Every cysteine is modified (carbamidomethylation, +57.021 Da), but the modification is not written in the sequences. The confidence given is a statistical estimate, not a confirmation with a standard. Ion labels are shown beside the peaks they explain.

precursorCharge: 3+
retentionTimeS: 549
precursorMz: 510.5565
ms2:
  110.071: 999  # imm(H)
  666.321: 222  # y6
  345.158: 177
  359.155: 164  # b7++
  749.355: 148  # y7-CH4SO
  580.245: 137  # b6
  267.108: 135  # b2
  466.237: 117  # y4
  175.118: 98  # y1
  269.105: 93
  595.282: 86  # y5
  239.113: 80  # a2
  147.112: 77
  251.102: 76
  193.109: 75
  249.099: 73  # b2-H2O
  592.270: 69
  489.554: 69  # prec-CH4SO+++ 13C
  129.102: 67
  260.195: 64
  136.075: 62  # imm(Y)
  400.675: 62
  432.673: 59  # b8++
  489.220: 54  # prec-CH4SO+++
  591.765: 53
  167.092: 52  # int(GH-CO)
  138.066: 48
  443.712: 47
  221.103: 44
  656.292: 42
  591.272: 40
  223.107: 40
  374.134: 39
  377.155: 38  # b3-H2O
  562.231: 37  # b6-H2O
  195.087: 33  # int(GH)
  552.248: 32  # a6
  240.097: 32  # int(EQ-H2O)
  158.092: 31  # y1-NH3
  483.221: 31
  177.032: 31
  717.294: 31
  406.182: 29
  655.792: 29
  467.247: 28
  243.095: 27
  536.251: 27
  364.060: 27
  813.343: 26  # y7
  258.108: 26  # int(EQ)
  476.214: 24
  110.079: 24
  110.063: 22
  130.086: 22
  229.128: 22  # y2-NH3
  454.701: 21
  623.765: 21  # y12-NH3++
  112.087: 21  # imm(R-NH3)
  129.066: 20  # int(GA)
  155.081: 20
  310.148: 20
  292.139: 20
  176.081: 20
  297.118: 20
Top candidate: HEQGAGHM(ox)AEGYAR
Estimated probability: 0.99
Close rivals: n/a
Formula: C62H92N22O22S
Calculated mass: 1528.6477 Da
Precursor mass error: -0.0 ppm
Share of listed intensity explained: 65%
Bonds covered: 7 of 13
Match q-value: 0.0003
From protein: Acetolactate synthase (DASC09_028920, A0AAV5QLR7)
Position in protein: 127-140
Precursor neutral mass: 1528.648 Da

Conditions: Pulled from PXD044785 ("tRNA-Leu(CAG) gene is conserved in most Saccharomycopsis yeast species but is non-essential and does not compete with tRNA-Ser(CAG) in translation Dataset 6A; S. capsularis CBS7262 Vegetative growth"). Sample source (organism): Saccharomycopsis capsularis. Sample conditions: strain: CBS7262; material: cells; time: vegetative growth, 3 days; medium: YPD agar. Enzyme used for proteolysis: trypsin. Peptides were fragmented with HCD and the spectra were recorded on Q Exactive.